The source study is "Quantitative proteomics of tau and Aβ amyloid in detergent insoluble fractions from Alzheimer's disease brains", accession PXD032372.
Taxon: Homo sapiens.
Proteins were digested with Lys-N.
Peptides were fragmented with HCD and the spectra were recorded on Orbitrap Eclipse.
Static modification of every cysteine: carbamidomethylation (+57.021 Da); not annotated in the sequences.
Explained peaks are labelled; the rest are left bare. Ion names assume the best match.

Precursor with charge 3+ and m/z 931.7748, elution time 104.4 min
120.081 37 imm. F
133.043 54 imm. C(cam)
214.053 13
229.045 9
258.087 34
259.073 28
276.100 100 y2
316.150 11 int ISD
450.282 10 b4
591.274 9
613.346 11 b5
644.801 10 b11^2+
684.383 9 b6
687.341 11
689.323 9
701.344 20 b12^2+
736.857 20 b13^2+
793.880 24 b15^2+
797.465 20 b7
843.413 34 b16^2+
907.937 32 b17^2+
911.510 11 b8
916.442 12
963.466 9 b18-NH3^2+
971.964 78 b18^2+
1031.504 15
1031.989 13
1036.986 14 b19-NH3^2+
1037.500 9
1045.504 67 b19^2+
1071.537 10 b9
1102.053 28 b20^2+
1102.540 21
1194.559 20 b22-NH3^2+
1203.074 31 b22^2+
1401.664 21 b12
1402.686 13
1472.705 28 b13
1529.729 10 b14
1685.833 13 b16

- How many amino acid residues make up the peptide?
  25 residues.

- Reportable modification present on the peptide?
  No modifications to list.

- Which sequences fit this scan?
  KAIHYALNCCGLAGGVEQFISDICP
P(correct): 99%
Other possibilities: none in contention

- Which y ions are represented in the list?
  y2.

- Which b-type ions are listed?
  b4, b5, b6, b7, b8, b9, b11, b12, b13, b14, b15, b16, b17, b18, b19, b20 and b22.